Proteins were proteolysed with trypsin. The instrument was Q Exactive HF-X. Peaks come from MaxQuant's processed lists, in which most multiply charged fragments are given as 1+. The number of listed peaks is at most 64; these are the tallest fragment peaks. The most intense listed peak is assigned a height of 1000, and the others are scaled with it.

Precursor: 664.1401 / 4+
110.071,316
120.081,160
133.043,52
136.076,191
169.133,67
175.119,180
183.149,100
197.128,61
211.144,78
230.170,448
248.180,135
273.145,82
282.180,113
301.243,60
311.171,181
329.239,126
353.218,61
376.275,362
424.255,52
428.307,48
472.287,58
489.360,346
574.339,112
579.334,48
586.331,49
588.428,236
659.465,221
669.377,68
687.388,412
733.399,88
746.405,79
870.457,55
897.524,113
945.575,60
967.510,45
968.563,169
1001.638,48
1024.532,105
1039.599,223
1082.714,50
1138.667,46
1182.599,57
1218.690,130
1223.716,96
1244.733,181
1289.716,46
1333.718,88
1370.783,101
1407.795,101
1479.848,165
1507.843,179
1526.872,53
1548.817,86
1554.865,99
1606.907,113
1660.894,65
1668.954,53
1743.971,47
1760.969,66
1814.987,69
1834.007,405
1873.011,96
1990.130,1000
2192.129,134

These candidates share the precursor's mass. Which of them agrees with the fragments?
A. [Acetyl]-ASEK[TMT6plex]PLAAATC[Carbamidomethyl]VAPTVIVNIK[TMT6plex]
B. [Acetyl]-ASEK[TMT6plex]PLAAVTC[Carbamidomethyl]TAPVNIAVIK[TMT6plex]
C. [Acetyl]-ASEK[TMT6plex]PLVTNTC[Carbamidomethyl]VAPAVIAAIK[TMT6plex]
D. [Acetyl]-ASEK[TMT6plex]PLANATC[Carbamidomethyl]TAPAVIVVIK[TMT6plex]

B, which is [Acetyl]-ASEK[TMT6plex]PLAAVTC[Carbamidomethyl]TAPVNIAVIK[TMT6plex].

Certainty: 0.99
What each peak is: {"y1+": 376.275, "y2+": 489.360, "y3+": 588.428, "y4+": 659.465, "y8+": 1082.714, "b4+": 687.388, "b6+": 897.524, "b7+": 968.563, "b8+": 1039.599, "b9+": 1138.667, "y14-NH3+": 1668.954, "b4-H2O+": 669.377, "int. PLA": 282.180, "int. PVN": 311.171, "int. PLAA": 353.218, "int. PVNI": 424.255, "int. SEK[TMT6plex]": 574.339, "Imm-C(cam)": 133.043, "intact tag": 230.170}